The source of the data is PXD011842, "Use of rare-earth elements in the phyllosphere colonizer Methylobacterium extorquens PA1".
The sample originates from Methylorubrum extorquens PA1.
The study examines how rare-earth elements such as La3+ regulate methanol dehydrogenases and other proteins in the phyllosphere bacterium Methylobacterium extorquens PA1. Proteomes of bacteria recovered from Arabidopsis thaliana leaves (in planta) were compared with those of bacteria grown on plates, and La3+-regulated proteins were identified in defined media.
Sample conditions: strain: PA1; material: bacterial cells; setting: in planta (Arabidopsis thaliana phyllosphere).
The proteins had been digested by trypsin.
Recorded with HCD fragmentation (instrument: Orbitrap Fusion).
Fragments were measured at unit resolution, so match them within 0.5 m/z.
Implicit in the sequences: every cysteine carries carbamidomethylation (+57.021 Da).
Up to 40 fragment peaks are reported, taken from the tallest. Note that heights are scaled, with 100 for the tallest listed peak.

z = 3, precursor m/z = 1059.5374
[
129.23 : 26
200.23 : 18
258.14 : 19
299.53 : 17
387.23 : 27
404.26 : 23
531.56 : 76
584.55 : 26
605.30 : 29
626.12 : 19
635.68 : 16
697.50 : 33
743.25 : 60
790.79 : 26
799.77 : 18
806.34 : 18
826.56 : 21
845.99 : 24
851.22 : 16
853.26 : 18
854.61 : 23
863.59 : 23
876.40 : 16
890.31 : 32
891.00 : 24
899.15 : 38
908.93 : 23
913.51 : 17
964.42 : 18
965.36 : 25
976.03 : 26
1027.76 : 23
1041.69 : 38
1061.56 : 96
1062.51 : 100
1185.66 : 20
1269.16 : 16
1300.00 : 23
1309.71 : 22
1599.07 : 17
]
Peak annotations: y1-H2O 129.23 | y2-H2O 258.14 | y3-NH3 387.23 | y3 404.26 | y10++ 531.56 | b6 or b12-H2O++ 584.55 | b7 697.50 | b15++ 743.25 | y15++ or b16-H2O++ 790.79 | b16++ 799.77 | b17-H2O++ 854.61 | b17++ 863.59 | b18-H2O++ 890.31 | b18++ 899.15 | y9 964.42 | b20-H2O++ 976.03 | y10 1061.56 | b12 1185.66 | y12 1309.71
Putative peptide: EAAKLALNTDGTLEGLQAATFPGSSETVQEK (good, 90%)
Elemental formula: C136H222N36O51
Monoisotopic mass: 3175.5885 Da
Error: +0.6 ppm
Bond coverage: 10 of 30
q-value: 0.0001
Taxon: Methylorubrum extorquens